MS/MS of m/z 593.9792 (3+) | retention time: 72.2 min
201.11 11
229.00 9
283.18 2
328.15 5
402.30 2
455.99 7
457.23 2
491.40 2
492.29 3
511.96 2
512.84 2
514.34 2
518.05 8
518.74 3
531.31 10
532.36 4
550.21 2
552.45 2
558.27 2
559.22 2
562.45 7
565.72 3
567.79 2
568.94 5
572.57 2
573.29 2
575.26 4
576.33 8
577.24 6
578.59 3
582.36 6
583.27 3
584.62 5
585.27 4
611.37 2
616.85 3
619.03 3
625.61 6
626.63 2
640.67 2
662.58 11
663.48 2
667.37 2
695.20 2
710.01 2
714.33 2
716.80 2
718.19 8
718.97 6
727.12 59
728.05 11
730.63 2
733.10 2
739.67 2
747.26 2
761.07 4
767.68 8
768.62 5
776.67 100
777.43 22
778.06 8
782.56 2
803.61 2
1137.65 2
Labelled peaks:
531.31  y4
562.45  y9^2+
619.03  y10^2+ +L
662.58  y11^2+ +S
727.12  y12^2+ +E
776.67  y13^2+ +V
518.05  y13^3+
229.00  b2 +DL
328.15  b3 +V
568.94  b10^2+
803.61  b14^2+
201.11  a2
718.19  y12-H2O^2+ or y12-NH3^2+
532.36  y4 isotope
Rank 1: DLVESLHIDNIENLR - high, 99%
Modified residues: none; Formula: C76H126N22O27; Calculated mass: 1778.9163 Da; Precursor mass error: -0.3 ppm; Bonds covered: 8 of 14

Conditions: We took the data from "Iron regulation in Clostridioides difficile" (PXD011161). Sample source (organism): Clostridioides difficile 050-P50-2011. Experimental condition: material: cells (cytoplasmic proteome); genotype: wild type; treatment: low iron; dose: 0.2 µM iron; time: exponential growth phase; medium: Clostridium difficile minimal medium (CDMM). Digestion protease: trypsin. Which instrument and fragmentation? LTQ Orbitrap Elite and CID. Low-resolution MS/MS; allow 0.5 m/z on fragment masses.